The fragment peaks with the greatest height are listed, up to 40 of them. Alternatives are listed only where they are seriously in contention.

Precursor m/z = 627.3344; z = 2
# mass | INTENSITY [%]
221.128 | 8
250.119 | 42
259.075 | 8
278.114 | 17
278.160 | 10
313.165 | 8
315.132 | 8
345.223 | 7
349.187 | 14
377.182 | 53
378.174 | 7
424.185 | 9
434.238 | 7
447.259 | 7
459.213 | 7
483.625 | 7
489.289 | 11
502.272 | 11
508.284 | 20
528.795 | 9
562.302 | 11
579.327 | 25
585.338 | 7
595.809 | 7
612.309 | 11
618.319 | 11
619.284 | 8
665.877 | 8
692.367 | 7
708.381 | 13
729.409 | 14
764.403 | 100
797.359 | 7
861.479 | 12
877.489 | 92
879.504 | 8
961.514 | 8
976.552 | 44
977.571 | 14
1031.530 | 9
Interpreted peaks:
345.223  y3
508.284  y4
579.327  y5
764.403  y7
877.489  y8
976.552  y9
278.114  b2
377.182  b3
562.302  y5-17
250.119  a2
349.187  a3
618.319  precursor-18^2+
Proposed peptide: NYVLGQAYAVR
How sure: 0.99
Molecular formula: C57H88N16O16 | Explained intensity: 63% | Bonds covered: 6 of 10 | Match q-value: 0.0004 | Order not shown by the fragments: N1-Y2, G5-Q6, A9-R11

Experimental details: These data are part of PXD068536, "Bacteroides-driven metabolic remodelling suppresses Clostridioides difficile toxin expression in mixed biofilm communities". Biological source: Phocaeicola dorei CL02T00C15. Conditions of this sample: strain: CL02T00C15; medium: SAB+ broth. Proteins were proteolysed with trypsin. The measurements were made on timsTOF Pro.